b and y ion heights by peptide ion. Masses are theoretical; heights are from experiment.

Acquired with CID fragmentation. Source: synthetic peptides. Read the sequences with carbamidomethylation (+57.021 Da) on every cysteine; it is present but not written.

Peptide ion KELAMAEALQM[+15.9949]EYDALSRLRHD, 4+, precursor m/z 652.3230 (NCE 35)
pic 214.1060 intensité 1 y3²⁺,
pic 258.1448 intensité 1 b2,
pic 271.1037 intensité 1 y2,
pic 287.1569 intensité 1 b5²⁺,
pic 299.5069 intensité 1 y7³⁺,
pic 322.6754 intensité 1 b6²⁺,
pic 323.1859 intensité 1 y8³⁺,
pic 348.6986 intensité 1 y5²⁺,
pic 361.5282 intensité 1 y9³⁺,
pic 371.2289 intensité 2 b3,
pic 387.1967 intensité 4 b7²⁺,
pic 392.2146 intensité 1 y6²⁺,
pic 422.7153 intensité 11 b8²⁺,
pic 427.2048 intensité 2 y3,
pic 442.2660 intensité 6 b4,
pic 448.7567 intensité 1 y7²⁺,
pic 458.8969 intensité 1 y11³⁺,
pic 479.2573 intensité 6 b9²⁺,
pic 484.2752 intensité 9 y8²⁺,
pic 507.9087 intensité 9 y12³⁺,
pic 540.2889 intensité 1 y4,
pic 541.7887 intensité 6 y9²⁺,
pic 543.2866 intensité 6 b10²⁺,
pic 550.5948 intensité 13 y13³⁺,
pic 573.3065 intensité 11 b5,
pic 588.2896 intensité 19 y14³⁺,
pic 611.9686 intensité 8 y15³⁺,
pic 616.8043 intensité 6 b11²⁺,
pic 623.3204 intensité 29 y10²⁺,
pic 644.3436 intensité 9 b6,
pic 654.9828 intensité 1 y16³⁺,
pic 678.6618 intensité 10 y17³⁺,
pic 681.3256 intensité 4 b12²⁺,
pic 687.8417 intensité 37 y11²⁺,
pic 696.3900 intensité 1 y5,
pic 727.3624 intensité 1 b19³⁺,
pic 746.0210 intensité 3 y19³⁺,
pic 761.3594 intensité 95 y12²⁺,
pic 773.3862 intensité 20 b7,
pic 779.3961 intensité 2 b20³⁺,
pic 783.4220 intensité 7 y6,
pic 783.7157 intensité 7 y20³⁺,
pic 820.3707 intensité 7 b14²⁺,
pic 825.3887 intensité 100 y13²⁺,
pic 826.7299 intensité 35 y21³⁺,
pic 844.4233 intensité 39 b8,
pic 881.9307 intensité 28 y14²⁺,
pic 896.5061 intensité 1 y7,
pic 912.4313 intensité 2 b16²⁺,
pic 917.4492 intensité 16 y15²⁺,
pic 957.5074 intensité 14 b9,
pic 967.5432 intensité 1 y8,
pic 981.9705 intensité 2 y16²⁺,
pic 1017.4891 intensité 3 y17²⁺,
pic 1083.0093 intensité 1 y18²⁺,
pic 1085.5659 intensité 3 b10,
pic 1090.5399 intensité 1 b19²⁺,
pic 1118.5280 intensité 1 y19²⁺,
pic 1168.5905 intensité 1 b20²⁺,
pic 1232.6013 intensité 1 b11,
pic 1361.6439 intensité 1 b12

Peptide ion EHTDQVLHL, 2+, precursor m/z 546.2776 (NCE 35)
pic 241.1603 intensité 1 y4²⁺,
pic 242.0953 intensité 1 b4²⁺,
pic 267.1088 intensité 24 b2,
pic 269.1608 intensité 27 y2,
pic 305.1896 intensité 1 y5²⁺,
pic 306.1246 intensité 1 b5²⁺,
pic 355.6588 intensité 1 b6²⁺,
pic 368.1565 intensité 7 b3,
pic 382.2449 intensité 15 y3,
pic 412.2009 intensité 2 b7²⁺,
pic 413.2269 intensité 1 y7²⁺,
pic 480.7303 intensité 100 b8²⁺,
pic 481.3133 intensité 69 y4,
pic 481.7563 intensité 69 y8²⁺,
pic 483.1834 intensité 5 b4,
pic 609.3719 intensité 11 y5,
pic 611.2420 intensité 2 b5,
pic 710.3104 intensité 5 b6,
pic 724.3988 intensité 17 y6,
pic 823.3945 intensité 15 b7,
pic 825.4465 intensité 59 y7,
pic 960.4534 intensité 4 b8,
pic 962.5054 intensité 1 y8

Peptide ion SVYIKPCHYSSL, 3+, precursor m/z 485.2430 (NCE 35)
pic 187.1077 intensité 5 b2,
pic 219.1339 intensité 1 y2,
pic 306.1660 intensité 1 y3,
pic 350.1711 intensité 1 b3,
pic 383.6631 intensité 1 y6²⁺,
pic 424.7204 intensité 1 b7²⁺,
pic 432.1895 intensité 1 y7²⁺,
pic 463.2551 intensité 1 b4,
pic 469.2293 intensité 1 y4,
pic 496.2369 intensité 1 y8²⁺,
pic 552.7789 intensité 3 y9²⁺,
pic 574.7815 intensité 1 b9²⁺,
pic 591.3501 intensité 1 b5,
pic 606.2882 intensité 1 y5,
pic 618.2975 intensité 1 b10²⁺,
pic 634.3106 intensité 100 y10²⁺,
pic 661.8135 intensité 1 b11²⁺,
pic 683.8448 intensité 1 y11²⁺,
pic 766.3188 intensité 1 y6,
pic 863.3716 intensité 1 y7,
pic 991.4666 intensité 1 y8

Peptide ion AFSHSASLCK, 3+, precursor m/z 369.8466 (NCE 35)
pic 147.1128 intensité 1 y1,
pic 154.0754 intensité 1 y2²⁺,
pic 210.6174 intensité 1 y3²⁺,
pic 219.1128 intensité 10 b2,
pic 222.1055 intensité 1 b4²⁺,
pic 254.1334 intensité 1 y4²⁺,
pic 265.6215 intensité 1 b5²⁺,
pic 301.1401 intensité 2 b6²⁺,
pic 307.1435 intensité 1 y2,
pic 333.1680 intensité 1 y6²⁺,
pic 344.6561 intensité 1 b7²⁺,
pic 401.6974 intensité 2 y7²⁺,
pic 420.2275 intensité 2 y3,
pic 443.2037 intensité 1 b4,
pic 445.2134 intensité 100 y8²⁺,
pic 481.2134 intensité 1 b9²⁺,
pic 507.2596 intensité 4 y4,
pic 518.7477 intensité 26 y9²⁺,
pic 530.2358 intensité 1 b5,
pic 578.2966 intensité 1 y5,
pic 601.2729 intensité 1 b6,
pic 665.3287 intensité 2 y6,
pic 688.3049 intensité 1 b7,
pic 801.3890 intensité 1 b8,
pic 802.3876 intensité 1 y7

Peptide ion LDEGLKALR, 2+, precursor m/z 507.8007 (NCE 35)
pic 175.1190 intensité 4 y1,
pic 229.1183 intensité 8 b2,
pic 244.1712 intensité 1 y4²⁺,
pic 288.2030 intensité 5 y2,
pic 300.7132 intensité 1 y5²⁺,
pic 328.6843 intensité 1 b6²⁺,
pic 329.2239 intensité 14 y6²⁺,
pic 358.1609 intensité 2 b3,
pic 359.2401 intensité 21 y3,
pic 364.2029 intensité 1 b7²⁺,
pic 393.7452 intensité 100 y7²⁺,
pic 415.1823 intensité 5 b4,
pic 420.7449 intensité 1 b8²⁺,
pic 451.2587 intensité 33 y8²⁺,
pic 487.3351 intensité 26 y4,
pic 528.2664 intensité 3 b5,
pic 600.4191 intensité 6 y5,
pic 656.3614 intensité 1 b6,
pic 657.4406 intensité 25 y6,
pic 727.3985 intensité 2 b7,
pic 786.4832 intensité 12 y7,
pic 840.4825 intensité 3 b8,
pic 901.5101 intensité 4 y8